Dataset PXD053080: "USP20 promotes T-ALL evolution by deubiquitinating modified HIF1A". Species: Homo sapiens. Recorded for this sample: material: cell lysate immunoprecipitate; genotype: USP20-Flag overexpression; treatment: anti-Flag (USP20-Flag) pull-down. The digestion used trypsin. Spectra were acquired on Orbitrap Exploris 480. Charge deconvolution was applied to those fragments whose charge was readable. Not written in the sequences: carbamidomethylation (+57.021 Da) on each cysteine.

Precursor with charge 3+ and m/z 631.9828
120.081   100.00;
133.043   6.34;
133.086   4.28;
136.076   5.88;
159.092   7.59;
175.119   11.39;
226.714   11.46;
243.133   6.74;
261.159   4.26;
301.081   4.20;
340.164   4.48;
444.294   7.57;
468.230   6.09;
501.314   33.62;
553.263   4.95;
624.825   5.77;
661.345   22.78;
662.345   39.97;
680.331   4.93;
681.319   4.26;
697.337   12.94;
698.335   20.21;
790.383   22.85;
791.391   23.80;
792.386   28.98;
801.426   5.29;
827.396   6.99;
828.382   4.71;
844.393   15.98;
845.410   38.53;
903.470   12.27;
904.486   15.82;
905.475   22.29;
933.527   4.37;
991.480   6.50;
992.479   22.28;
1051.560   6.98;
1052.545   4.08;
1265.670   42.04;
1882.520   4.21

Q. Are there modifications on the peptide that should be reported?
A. No modification to report.

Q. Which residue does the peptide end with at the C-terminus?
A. Arginine, symbol R.

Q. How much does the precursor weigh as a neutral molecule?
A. The m/z less the proton mass (1.00728), all multiplied by 3, is 1892.927 Da.

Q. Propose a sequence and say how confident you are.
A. CPPLTQFFLECGGLVR [0.99]

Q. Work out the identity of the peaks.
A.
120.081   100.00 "immonium F";
133.043   6.34 "a1";
133.086   4.28 "?";
136.076   5.88 "?";
159.092   7.59 "?";
175.119   11.39 "y1";
226.714   11.46 "?";
243.133   6.74 "internal LE";
261.159   4.26 "internal FL";
301.081   4.20 "?";
340.164   4.48 "?";
444.294   7.57 "y4";
468.230   6.09 "b4";
501.314   33.62 "y5";
553.263   4.95 "?";
624.825   5.77 "?";
661.345   22.78 "y6";
662.345   39.97 "?";
680.331   4.93 "?";
681.319   4.26 "?";
697.337   12.94 "b6";
698.335   20.21 "?";
790.383   22.85 "y7";
791.391   23.80 "?";
792.386   28.98 "?";
801.426   5.29 "?";
827.396   6.99 "?";
828.382   4.71 "?";
844.393   15.98 "b7";
845.410   38.53 "?";
903.470   12.27 "y8";
904.486   15.82 "?";
905.475   22.29 "?";
933.527   4.37 "?";
991.480   6.50 "b8";
992.479   22.28 "?";
1051.560   6.98 "?";
1052.545   4.08 "?";
1265.670   42.04 "?";
1882.520   4.21 "?"

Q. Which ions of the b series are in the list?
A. b4, b6, b7 and b8.

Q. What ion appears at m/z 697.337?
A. m/z 697.337: b6, the first 6 residues (CPPLTQ), charge 1+.

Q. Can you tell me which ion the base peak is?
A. The peak at m/z 120.081 comes from immonium F, that is, the immonium ion of phenylalanine.